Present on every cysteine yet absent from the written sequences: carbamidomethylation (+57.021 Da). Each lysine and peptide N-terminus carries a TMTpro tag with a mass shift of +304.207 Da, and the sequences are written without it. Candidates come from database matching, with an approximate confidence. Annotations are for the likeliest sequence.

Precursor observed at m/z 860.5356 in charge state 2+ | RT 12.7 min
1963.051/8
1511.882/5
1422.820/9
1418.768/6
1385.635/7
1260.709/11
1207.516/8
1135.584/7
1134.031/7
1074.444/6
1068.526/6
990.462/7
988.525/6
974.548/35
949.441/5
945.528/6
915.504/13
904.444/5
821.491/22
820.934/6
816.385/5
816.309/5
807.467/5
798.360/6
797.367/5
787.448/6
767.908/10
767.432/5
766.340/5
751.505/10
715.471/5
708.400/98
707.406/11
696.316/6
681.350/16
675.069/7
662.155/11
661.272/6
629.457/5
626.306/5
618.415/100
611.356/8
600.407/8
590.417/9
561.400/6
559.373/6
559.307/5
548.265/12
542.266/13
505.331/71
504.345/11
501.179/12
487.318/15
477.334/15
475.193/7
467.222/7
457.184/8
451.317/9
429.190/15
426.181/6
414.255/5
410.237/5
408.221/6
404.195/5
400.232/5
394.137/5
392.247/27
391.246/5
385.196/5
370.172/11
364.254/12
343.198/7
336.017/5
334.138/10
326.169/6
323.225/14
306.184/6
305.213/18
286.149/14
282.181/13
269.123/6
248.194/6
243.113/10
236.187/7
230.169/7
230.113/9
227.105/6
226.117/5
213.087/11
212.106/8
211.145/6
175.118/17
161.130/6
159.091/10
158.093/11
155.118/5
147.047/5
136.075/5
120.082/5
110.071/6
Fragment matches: 282.18 is internal PLA | 305.21 is intact tag | 364.25 is a1 | 392.25 is b1 | 451.32 is y1 | 477.33 is a2 | 487.32 is b2-H2O | 505.33 is b2 | 590.42 is a3 | 600.41 is b3-H2O | 611.36 is y2 | 618.42 is b3 | 708.40 is y3 | 715.47 is b4 | 821.49 is y4
Call: SIIPLALPCK
Estimated confidence: 99%
Precursor mass error: -2.8 ppm
Explained intensity: 39%
Backbone bonds with an ion: 8 of 9
Source protein: Tensin-1 (TNS1, Q9HBL0)
Position in protein: 1662-1671
Protein's organism: Homo sapiens
Neutral mass: 1719.057 Da

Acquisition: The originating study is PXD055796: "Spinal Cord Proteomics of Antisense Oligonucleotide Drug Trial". The sample under study is from Homo sapiens. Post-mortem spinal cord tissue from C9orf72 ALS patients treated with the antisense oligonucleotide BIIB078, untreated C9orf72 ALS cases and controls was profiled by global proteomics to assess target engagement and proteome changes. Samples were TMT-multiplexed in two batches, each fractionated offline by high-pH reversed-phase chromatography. Conditions of this sample: run type: fraction series; material: spinal cord tissue; extract: high-pH reversed-phase peptide fraction; fraction: 49. Cleaved with trypsin. Precursors were fragmented using HCD; instrument: Orbitrap Astral.